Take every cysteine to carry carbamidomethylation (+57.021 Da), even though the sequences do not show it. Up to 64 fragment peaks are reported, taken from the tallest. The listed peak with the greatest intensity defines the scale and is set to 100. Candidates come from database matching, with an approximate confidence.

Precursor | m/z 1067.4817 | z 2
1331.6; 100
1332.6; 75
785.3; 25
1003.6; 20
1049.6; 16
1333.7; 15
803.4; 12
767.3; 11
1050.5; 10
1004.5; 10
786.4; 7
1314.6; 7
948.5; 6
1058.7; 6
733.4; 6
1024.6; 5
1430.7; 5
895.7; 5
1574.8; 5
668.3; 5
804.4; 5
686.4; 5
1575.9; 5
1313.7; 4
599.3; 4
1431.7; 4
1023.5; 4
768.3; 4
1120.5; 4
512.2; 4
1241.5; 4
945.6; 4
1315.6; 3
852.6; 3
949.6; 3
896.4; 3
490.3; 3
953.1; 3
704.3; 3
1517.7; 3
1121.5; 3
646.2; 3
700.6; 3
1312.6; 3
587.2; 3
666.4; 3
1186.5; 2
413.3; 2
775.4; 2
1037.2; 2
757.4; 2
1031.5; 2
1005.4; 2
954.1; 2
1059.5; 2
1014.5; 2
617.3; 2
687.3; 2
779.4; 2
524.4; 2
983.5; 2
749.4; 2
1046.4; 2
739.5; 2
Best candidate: EDVSEGSVPNGDSQSGVDSLR (very strong)
PTMs: none | Molecular formula: C84H136N26O39 | Monoisotopic mass: 2132.9458 Da | Matched intensity: 67% | Bond coverage: 11 of 20 | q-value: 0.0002 | Neutral mass: 2132.949 Da | Order not fixed by the main ion series: E1-D2, V3-S4, P9-N10, G11-D12, S13-Q14, G16-V17, D18-R21
Peak annotations:
1331.6; 100 "y13"
1332.6; 75 "y13+i"
785.3; 25 "b8-H2O"
1003.6; 20 "unassigned"
1049.6; 16 "unassigned"
1333.7; 15 "unassigned"
803.4; 12 "b8"
767.3; 11 "unassigned"
1050.5; 10 "unassigned"
1004.5; 10 "unassigned"
786.4; 7 "unassigned"
1314.6; 7 "y13-NH3"
948.5; 6 "y9"
1058.7; 6 "precursor-H2O(2+)"
733.4; 6 "y7"
1024.6; 5 "unassigned"
1430.7; 5 "y14"
895.7; 5 "unassigned"
1574.8; 5 "y16"
668.3; 5 "unassigned"
804.4; 5 "b8+i"
686.4; 5 "b7-H2O"
1575.9; 5 "y16+i"
1313.7; 4 "y13-H2O"
599.3; 4 "b6-H2O"
1431.7; 4 "y14+i"
1023.5; 4 "unassigned"
768.3; 4 "unassigned"
1120.5; 4 "y11"
512.2; 4 "unassigned"
1241.5; 4 "unassigned"
945.6; 4 "y19(2+)"
1315.6; 3 "y13-NH3+i"
852.6; 3 "y17(2+)"
949.6; 3 "y9+i"
896.4; 3 "unassigned"
490.3; 3 "y4"
953.1; 3 "unassigned"
704.3; 3 "b7"
1517.7; 3 "unassigned"
1121.5; 3 "y11+i"
646.2; 3 "y6"
700.6; 3 "unassigned"
1312.6; 3 "unassigned"
587.2; 3 "unassigned"
666.4; 3 "y13(2+)"
1186.5; 2 "b12"
413.3; 2 "b4-H2O"
775.4; 2 "a8"
1037.2; 2 "unassigned"
757.4; 2 "unassigned"
1031.5; 2 "unassigned"
1005.4; 2 "unassigned"
954.1; 2 "unassigned"
1059.5; 2 "unassigned"
1014.5; 2 "b10"
617.3; 2 "b6"
687.3; 2 "b7-H2O+i"
779.4; 2 "unassigned"
524.4; 2 "unassigned"
983.5; 2 "unassigned"
749.4; 2 "unassigned"
1046.4; 2 "y10-NH3"
739.5; 2 "unassigned"

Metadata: Conditions of this sample: run type: standard; material: synthetic tryptic peptide pool. Acquired on Orbitrap Fusion ETD with CID. Fragments were measured at unit resolution, so match them within 0.5 m/z. Sample: chemically synthesised peptides.